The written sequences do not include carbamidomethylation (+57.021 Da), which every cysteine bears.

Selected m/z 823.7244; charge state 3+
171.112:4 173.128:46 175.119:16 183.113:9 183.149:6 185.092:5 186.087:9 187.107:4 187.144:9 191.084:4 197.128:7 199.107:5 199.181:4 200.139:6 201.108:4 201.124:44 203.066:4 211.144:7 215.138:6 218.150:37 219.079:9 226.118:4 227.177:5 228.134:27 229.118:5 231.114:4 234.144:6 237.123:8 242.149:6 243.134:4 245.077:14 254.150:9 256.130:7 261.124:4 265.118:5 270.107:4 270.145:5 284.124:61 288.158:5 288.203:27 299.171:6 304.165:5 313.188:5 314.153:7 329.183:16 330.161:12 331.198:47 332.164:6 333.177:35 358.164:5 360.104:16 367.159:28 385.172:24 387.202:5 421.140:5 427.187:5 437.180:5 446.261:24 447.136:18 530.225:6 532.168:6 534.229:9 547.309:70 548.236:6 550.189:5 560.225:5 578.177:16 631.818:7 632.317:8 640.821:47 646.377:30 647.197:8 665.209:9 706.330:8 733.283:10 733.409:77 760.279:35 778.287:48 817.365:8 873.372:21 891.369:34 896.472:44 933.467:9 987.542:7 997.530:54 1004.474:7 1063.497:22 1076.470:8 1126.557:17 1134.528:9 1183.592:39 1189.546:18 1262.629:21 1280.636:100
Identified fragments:
173.128,a2
183.113,b2-H2O
186.087,NA internal
187.107,SV internal
187.144,TL-CO internal
191.084,SM-CO internal
197.128,TL-H2O internal
199.181,LL-CO internal
200.139,y2-H2O
201.124,b2
203.066,SD internal
215.138,TL internal
218.150,y2
219.079,SM internal
226.118,APG internal
227.177,LL internal
228.134,LN internal
229.118,DL internal
237.123,TY-CO internal
245.077,DE internal
265.118,TY internal
284.124,PGE internal
299.171,LNA internal
314.153,b3-H2O
332.164,b3
333.177,y3
358.164,EDL internal
360.104,DED internal
385.172,PGET internal
421.140,SMSD internal
446.261,y4
447.136,SDED internal
547.309,y5
548.236,PGETY internal
631.818,y12-H2O++
632.317,y12-H2O++ isotope
640.821,y12++
646.377,y6
733.409,y7
760.279,b7-H2O
778.287,b7
873.372,b8-H2O
891.369,b8
896.472,y8
1126.557,y10
1183.592,y11
1189.546,b11
1262.629,y12-H2O
1280.636,y12
Candidates:
1. ISMSDEDLLNAPGETYSVTLDAK	confident, 99%
Modified residues: none
Formula: C105H169N25O41S
Calculated mass: 2468.1629 Da
Backbone bonds with an ion: 14 of 22
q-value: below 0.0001
Measured neutral mass: 2468.151 Da
Order not shown by the fragments: I1-S2, S4-D7, L9-A11, E14-T15, A22-K23

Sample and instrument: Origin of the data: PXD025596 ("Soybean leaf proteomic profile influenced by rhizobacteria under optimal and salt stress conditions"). Species sampled: Glycine max. Experimental condition: material: leaf; setting: growth chamber, vermiculite; time: 28 days after planting. Proteins were digested with trypsin. Instrument for these spectra: Q Exactive HF.